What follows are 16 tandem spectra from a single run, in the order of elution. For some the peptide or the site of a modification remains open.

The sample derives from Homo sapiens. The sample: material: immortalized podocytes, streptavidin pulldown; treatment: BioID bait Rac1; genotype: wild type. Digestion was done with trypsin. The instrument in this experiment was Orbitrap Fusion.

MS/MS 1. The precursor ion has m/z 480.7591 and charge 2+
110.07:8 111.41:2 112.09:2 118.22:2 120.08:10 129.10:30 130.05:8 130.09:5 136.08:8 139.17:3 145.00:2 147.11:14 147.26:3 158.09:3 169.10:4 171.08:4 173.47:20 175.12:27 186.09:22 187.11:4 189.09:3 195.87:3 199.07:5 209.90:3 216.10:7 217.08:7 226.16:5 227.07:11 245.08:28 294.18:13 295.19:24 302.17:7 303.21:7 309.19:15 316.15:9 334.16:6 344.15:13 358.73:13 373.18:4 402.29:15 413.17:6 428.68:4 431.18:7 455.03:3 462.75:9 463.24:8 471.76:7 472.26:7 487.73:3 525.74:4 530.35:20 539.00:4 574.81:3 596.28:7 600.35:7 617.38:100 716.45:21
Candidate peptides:
1) [+27.9949]-SEVSQVKR	0.85
Annotation: 112.09 imm R-NH3, 158.09 y1-NH3, 169.10 VS-H2O internal, 175.12 y1, 187.11 VS internal, 216.10 SQ internal, 217.08 a2, 227.07 b2-H2O, 245.08 b2, 303.21 y2, 309.19 y5++, 316.15 a3, 344.15 b3, 358.73 y6++, 402.29 y3, 413.17 b4-H2O, 431.18 b4, 471.76 parent-H2O++, 472.26 parent-H2O++ M+1, 530.35 y4, 600.35 y5-NH3, 617.38 y5, 716.45 y6

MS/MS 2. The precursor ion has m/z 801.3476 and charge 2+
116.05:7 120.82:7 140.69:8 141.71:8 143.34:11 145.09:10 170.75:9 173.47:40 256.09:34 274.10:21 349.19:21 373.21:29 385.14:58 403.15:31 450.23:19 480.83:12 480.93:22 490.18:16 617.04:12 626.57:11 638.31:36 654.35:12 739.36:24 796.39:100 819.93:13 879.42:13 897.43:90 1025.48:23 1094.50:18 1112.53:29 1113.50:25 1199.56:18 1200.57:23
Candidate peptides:
1) [+27.9949]-TGSESSQTGTSTTSSR	0.85
Annotation: 256.09 b3-H2O, 274.10 b3, 349.19 y3, 385.14 b4-H2O, 403.15 b4, 450.23 y4, 490.18 b5, 638.31 y6, 739.36 y7, 796.39 y8, 879.42 y9-H2O, 897.43 y9, 1025.48 y10, 1094.50 y11-H2O, 1112.53 y11, 1199.56 y12, 1200.57 y12 M+1

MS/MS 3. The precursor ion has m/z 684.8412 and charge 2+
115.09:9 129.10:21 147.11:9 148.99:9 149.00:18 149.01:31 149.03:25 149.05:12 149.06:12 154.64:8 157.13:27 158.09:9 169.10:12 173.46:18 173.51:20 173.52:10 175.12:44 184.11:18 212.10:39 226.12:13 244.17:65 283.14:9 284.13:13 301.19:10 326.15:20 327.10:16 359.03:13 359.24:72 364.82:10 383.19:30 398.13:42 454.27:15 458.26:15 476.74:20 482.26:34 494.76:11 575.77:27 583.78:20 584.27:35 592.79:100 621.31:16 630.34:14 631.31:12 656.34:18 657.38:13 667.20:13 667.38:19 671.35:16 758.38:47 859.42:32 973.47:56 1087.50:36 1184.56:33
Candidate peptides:
1) ALPNNTSS[+27.9949]SPQPK	0.40
2) ALPNNTSSS[+27.9949]PQPK	0.40
The peaks do not settle the modification site.
Annotation under the best match: 129.10 y1-H2O, 147.11 y1, 157.13 a2, 244.17 y2, 326.15 PNN internal, 583.78 y11-H2O++, 584.27 y11-NH3++, 592.79 y11++, 671.35 y6, 758.38 y7, 859.42 y8, 973.47 y9, 1087.50 y10, 1184.56 y11

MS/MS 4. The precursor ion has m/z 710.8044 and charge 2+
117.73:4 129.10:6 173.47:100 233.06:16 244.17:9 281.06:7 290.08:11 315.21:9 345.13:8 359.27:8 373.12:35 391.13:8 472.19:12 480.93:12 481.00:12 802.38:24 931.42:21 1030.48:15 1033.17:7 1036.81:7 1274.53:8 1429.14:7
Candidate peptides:
1) [+27.9949]-GM[+15.9949]GTVEGGDQSNPK	0.40
Annotation: 129.10 y1-H2O, 233.06 b2, 244.17 y2, 290.08 b3, 373.12 b4-H2O, 391.13 b4, 472.19 b5-H2O, 802.38 y8, 931.42 y9, 1030.48 y10, 1274.53 b13

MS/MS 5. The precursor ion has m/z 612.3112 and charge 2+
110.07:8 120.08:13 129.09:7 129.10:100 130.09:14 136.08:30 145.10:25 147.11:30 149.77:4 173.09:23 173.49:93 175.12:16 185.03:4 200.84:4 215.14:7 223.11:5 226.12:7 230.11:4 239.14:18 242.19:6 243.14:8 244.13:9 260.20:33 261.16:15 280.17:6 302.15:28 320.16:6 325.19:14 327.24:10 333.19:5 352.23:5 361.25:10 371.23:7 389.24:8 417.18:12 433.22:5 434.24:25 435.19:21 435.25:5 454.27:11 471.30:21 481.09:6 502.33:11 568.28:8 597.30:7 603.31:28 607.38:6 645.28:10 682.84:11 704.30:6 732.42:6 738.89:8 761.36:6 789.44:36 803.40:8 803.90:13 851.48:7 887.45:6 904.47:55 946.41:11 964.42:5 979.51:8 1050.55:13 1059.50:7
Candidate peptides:
1) [+27.9949]-YKDGTELELK	0.90
Annotation: 129.10 y1-H2O, 130.09 y1-NH3, 136.08 imm Y, 147.11 y1, 242.19 y2-H2O, 260.20 y2, 302.15 b2-H2O, 320.16 b2, 371.23 y3-H2O, 389.24 y3, 417.18 b3-H2O, 435.19 b3, 502.33 y4, 603.31 parent-H2O++, 732.42 y6, 789.44 y7, 904.47 y8, 1059.50 b9-H2O

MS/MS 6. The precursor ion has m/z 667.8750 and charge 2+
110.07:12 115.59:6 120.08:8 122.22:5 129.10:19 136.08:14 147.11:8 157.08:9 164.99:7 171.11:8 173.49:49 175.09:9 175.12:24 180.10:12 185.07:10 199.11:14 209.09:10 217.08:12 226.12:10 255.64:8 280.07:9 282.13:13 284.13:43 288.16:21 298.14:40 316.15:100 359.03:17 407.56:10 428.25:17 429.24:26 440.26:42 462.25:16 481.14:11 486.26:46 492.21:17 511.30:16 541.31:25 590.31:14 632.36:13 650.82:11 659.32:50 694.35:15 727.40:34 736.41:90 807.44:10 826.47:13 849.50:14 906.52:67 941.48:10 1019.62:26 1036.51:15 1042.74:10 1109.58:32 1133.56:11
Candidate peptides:
1) [+27.9949]-STVLGLPQHVQK	0.70
2) S[+27.9949]TVLGLPQHVQK	0.15
3) ST[+27.9949]VLGLPQHVQK	0.05
The peaks do not settle the modification site.
Annotation under the best match: 110.07 imm H, 129.10 y1-H2O, 147.11 y1, 171.11 LG internal, 217.08 b2, 226.12 PQ internal, 288.16 a3, 298.14 b3-H2O, 316.15 b3, 429.24 b4, 462.25 PQHV internal, 486.26 b5, 511.30 y4, 590.31 PQHVQ internal, 736.41 y6, 807.44 b8-NH3, 849.50 y7, 906.52 y8, 1019.62 y9

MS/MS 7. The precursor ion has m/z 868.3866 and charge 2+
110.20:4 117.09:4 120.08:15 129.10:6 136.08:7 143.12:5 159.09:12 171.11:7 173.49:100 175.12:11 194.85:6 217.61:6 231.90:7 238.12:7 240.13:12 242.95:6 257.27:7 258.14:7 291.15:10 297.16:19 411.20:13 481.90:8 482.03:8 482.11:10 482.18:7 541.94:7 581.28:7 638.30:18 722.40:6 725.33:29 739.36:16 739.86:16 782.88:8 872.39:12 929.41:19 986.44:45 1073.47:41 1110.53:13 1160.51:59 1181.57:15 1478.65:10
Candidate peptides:
1) GSLGGGFSSGGFSGGS[+27.9949]FSR	0.45
2) GSLGGGFSSGGFSGGSFS[+27.9949]R	0.45
The peaks do not settle the modification site.
Annotation under the best match: 120.08 imm F, 143.12 LG-CO internal, 171.11 LG internal, 175.12 y1, 240.13 b3-H2O, 258.14 b3, 297.16 b4-H2O, 411.20 b6-H2O, 581.28 y5, 638.30 y6, 725.33 y7, 872.39 y8, 929.41 y9, 986.44 y10, 1073.47 y11, 1160.51 y12, 1478.65 y16

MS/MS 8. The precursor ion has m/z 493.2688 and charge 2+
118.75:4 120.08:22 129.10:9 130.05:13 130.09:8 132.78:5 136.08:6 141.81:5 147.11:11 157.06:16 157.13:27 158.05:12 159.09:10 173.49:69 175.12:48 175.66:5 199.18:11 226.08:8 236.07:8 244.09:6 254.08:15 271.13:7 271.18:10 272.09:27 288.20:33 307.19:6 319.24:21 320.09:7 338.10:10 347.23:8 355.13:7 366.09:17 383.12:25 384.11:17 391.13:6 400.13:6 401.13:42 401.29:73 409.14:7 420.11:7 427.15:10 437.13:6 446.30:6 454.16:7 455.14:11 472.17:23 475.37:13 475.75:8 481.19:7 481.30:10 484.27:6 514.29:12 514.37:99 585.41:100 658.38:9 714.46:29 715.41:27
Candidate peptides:
1) [+27.9949]-ENEALLLR	0.85
Annotation: 130.05 a1, 158.05 b1, 175.12 y1, 244.09 a2, 254.08 b2-H2O, 271.18 y2-NH3, 272.09 b2, 288.20 y2, 383.12 b3-H2O, 384.11 b3-NH3, 401.13 b3, 401.29 y3, 454.16 b4-H2O, 455.14 b4-NH3, 472.17 b4, 484.27 parent-H2O++, 514.37 y4, 585.41 y5, 714.46 y6

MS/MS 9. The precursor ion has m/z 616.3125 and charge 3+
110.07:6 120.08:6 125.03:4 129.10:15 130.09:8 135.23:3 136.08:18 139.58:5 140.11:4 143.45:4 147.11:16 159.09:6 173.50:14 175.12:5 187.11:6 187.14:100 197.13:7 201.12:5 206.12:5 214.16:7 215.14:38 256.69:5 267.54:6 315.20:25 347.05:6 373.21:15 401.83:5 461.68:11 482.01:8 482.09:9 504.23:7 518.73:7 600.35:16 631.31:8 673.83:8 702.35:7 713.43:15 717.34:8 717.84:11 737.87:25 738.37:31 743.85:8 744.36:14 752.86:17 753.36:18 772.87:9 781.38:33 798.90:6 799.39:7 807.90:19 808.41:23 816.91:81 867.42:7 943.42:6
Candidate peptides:
1) TLASAGGPDNLVLLNPEK with a calcium ion in place of two protons (+37.947 Da); the site is not settled	0.40
Annotation: 129.10 y1-H2O, 130.09 y1-NH3, 147.11 y1, 187.11 y3++, 187.14 a2, 197.13 b2-H2O, 215.14 b2, 373.21 b4, 673.83 y12++, 702.35 y13++, 713.43 y6, 737.87 y14++, 738.37 y14++ M+1, 772.87 y15-NH3++, 781.38 y15++, 807.90 y16-H2O++, 808.41 y16-H2O++ M+1, 816.91 y16++

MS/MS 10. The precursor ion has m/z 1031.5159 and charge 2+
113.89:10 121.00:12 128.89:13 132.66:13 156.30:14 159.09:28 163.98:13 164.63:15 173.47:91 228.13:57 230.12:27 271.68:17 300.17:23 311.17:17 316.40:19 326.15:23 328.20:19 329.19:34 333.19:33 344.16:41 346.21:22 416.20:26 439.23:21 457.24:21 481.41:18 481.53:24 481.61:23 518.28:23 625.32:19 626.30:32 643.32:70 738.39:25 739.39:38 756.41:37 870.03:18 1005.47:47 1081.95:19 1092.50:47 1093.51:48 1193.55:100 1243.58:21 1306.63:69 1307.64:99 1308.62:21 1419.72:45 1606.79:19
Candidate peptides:
1) INTQWLLTSGT[+27.9949]TEANAWK	0.40
2) INTQWLLTSGTT[+27.9949]EANAWK	0.40
The peaks do not settle the modification site.
Annotation under the best match: 159.09 imm W, 228.13 b2, 230.12 TQ internal, 300.17 WL internal, 311.17 b3-H2O, 326.15 NTQ-H2O internal, 329.19 b3, 333.19 y2, 344.16 NTQ internal, 416.20 TQW internal, 439.23 b4-H2O, 457.24 b4, 518.28 y4, 625.32 b5-H2O, 626.30 b5-NH3, 643.32 b5, 738.39 b6-H2O, 756.41 b6, 1005.47 y9, 1092.50 y10, 1093.51 y10 M+1, 1193.55 y11, 1306.63 y12, 1307.64 y12 M+1, 1419.72 y13

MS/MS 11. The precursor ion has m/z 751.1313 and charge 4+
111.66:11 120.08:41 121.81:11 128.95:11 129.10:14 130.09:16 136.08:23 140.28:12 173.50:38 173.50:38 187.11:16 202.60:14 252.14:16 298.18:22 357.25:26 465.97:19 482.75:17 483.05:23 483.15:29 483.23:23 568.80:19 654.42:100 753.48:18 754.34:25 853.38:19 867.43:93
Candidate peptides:
1) HK[+58.0055]SDVEIPATVTAFSFEDDTVPLSPLK	0.35
Annotation: 120.08 imm F, 129.10 y1-H2O, 130.09 y1-NH3, 357.25 y3, 482.75 b8++, 654.42 y6, 754.34 b6, 867.43 b7

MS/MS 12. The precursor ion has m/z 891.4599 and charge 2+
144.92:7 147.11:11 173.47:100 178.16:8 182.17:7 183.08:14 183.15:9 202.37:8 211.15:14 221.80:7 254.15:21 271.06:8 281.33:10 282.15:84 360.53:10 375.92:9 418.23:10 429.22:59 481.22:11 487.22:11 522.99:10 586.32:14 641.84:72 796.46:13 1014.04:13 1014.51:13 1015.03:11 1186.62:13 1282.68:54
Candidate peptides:
1) [+27.9949]-GPVFAPPYEPLPENVK	0.40
Annotation: 147.11 y1, 183.08 b2, 183.15 PL-CO internal, 211.15 PL internal, 254.15 a3, 282.15 b3, 429.22 b4, 586.32 y5, 641.84 y11++, 796.46 y7, 1282.68 y11

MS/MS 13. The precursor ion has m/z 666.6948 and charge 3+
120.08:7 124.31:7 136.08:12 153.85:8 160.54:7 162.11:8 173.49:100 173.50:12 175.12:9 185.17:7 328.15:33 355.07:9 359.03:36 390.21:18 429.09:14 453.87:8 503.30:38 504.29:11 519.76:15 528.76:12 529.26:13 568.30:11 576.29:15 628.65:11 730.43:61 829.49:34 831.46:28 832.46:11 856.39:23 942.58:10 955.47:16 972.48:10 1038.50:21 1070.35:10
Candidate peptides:
1) TK[+226.0776]GVDEVTIVNILTNR	0.55
Annotation: 175.12 y1, 390.21 y3, 503.30 y4, 519.76 b8-H2O++, 528.76 b8++, 529.26 b8++ M+1, 576.29 b9-H2O++, 730.43 y6, 829.49 y7, 856.39 b6, 942.58 y8, 955.47 b7, 1038.50 b8-H2O

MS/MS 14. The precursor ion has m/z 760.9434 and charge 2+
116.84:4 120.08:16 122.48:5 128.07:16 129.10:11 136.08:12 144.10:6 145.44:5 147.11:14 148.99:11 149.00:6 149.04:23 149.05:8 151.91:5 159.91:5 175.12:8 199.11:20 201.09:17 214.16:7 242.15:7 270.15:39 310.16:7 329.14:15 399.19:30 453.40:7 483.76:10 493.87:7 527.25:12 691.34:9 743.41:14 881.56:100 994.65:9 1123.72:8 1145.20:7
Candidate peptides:
1) [+27.9949]-AVAEQIPLLVQGVR	0.40
Annotation: 175.12 y1, 199.11 b2, 201.09 AE internal, 242.15 a3, 270.15 b3, 329.14 AEQ internal, 399.19 b4, 527.25 b5, 881.56 y8, 994.65 y9

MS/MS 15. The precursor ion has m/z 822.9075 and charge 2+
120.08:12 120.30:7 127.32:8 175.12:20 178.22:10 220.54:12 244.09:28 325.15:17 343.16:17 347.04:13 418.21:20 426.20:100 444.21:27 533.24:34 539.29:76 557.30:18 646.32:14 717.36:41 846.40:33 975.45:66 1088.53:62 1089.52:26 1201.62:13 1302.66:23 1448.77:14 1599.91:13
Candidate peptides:
1) [+27.9949]-NTVTLLEEALDQDR	0.90
Annotation: 175.12 y1, 244.09 b2, 325.15 b3-H2O, 343.16 b3, 418.21 y3, 426.20 b4-H2O, 444.21 b4, 533.24 y4, 539.29 b5-H2O, 557.30 b5, 646.32 y5, 717.36 y6, 846.40 y7, 975.45 y8, 1088.53 y9, 1201.62 y10, 1302.66 y11

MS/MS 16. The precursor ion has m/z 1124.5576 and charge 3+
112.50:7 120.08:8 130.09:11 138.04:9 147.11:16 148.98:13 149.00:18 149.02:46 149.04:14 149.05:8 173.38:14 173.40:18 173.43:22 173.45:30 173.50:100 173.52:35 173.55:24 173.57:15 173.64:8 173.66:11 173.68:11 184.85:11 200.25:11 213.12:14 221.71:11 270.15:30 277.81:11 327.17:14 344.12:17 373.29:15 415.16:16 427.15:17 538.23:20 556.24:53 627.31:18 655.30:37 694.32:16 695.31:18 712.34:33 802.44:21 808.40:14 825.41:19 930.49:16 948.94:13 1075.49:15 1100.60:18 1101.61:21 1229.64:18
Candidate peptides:
1) [+27.9949]-LAGGNDVGIFVAGIQEGTSAEQEGLQEGDQILK	0.40
Annotation: 120.08 imm F, 130.09 y1-NH3, 147.11 y1, 213.12 b2, 270.15 b3, 327.17 b4, 344.12 GGND internal, 373.29 y3, 538.23 b6-H2O, 556.24 b6, 627.31 a7, 655.30 b7, 694.32 b8-H2O, 695.31 b8-NH3, 712.34 b8, 802.44 y7, 808.40 b9-NH3, 825.41 b9, 930.49 y8, 1100.60 y10, 1101.61 y10 M+1, 1229.64 y11